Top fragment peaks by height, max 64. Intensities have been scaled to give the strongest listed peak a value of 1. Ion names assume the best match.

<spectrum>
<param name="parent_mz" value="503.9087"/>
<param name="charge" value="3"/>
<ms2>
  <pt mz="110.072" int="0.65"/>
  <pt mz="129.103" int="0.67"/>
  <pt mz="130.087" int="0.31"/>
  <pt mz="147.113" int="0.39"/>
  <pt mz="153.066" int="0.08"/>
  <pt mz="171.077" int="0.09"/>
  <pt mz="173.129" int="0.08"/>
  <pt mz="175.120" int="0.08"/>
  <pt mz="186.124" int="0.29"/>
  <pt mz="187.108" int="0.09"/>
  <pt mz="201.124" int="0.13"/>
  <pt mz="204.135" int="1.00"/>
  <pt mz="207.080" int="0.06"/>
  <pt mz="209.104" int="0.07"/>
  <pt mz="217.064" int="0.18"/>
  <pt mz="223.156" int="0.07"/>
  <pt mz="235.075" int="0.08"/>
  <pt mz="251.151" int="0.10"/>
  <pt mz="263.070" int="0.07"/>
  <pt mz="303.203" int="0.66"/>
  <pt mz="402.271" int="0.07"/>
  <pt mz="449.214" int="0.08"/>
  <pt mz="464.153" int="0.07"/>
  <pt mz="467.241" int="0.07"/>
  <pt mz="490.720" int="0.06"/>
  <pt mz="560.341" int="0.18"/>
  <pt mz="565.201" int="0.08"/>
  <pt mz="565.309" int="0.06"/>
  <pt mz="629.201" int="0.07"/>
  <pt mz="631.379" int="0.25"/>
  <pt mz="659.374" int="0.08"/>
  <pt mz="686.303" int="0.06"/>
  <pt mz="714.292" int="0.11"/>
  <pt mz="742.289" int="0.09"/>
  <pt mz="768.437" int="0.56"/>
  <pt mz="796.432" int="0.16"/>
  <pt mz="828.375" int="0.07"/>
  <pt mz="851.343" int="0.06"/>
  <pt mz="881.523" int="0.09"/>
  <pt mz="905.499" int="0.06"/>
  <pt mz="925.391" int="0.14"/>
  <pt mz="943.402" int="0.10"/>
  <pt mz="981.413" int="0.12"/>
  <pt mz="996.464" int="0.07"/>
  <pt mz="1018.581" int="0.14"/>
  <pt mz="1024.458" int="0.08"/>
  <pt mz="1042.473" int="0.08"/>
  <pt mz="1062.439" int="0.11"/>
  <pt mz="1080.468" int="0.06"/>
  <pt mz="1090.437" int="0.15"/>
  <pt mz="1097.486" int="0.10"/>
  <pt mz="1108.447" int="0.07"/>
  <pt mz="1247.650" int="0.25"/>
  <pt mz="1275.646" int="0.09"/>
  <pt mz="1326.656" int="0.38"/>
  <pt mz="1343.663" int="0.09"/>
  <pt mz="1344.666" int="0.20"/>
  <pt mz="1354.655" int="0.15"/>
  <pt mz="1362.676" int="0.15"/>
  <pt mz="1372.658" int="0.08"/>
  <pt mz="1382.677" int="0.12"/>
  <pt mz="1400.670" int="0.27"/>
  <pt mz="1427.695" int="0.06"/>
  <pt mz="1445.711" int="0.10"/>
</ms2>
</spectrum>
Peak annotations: no ion series assigned
Top candidate: no confident match
Precursor neutral mass: 1508.704 Da

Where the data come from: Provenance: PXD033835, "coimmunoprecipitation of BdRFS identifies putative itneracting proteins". The sample is from Brachypodium distachyon. Conditions of this sample: material: leaf; health: healthy; extract: co-immunoprecipitation eluate, in-gel trypsin digest. Protease: trypsin. Analysis was carried out on Q Exactive HF. The peak lists were processed by MaxQuant, which moves fragments of known charge to their 1+ m/z.